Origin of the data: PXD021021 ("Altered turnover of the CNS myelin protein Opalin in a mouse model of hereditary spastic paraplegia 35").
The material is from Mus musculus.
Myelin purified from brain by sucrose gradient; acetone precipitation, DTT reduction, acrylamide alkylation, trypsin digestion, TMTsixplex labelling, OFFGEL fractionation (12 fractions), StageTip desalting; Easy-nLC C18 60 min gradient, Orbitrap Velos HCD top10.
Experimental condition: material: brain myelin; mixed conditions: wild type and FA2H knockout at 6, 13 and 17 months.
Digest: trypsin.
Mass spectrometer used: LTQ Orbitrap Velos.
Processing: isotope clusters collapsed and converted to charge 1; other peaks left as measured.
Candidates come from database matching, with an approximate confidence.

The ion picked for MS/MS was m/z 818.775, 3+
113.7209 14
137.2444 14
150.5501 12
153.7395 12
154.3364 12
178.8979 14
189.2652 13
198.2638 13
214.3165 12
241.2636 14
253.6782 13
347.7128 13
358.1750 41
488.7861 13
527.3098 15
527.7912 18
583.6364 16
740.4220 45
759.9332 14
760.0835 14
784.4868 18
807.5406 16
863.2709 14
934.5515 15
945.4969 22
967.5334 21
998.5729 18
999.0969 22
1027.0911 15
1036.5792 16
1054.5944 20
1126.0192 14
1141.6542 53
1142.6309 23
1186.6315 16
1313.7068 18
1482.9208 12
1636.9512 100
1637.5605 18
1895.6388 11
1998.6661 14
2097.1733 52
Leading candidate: (+229.16)-GPAGVELNSMQPVK(+229.16)ETPGNA
Confidence in the match: about even
Alternatives: none
Neutral mass: 2453.303 Da
Annotation:
m/z 358.1750: y4
m/z 740.4220: b6
m/z 784.4868: internal-PVK(+229.16)ET
m/z 998.5729: b15^2+
m/z 1036.5792: b9-18
m/z 1054.5944: b9
m/z 1141.6542: y9
m/z 1313.7068: b11
m/z 2097.1733: b16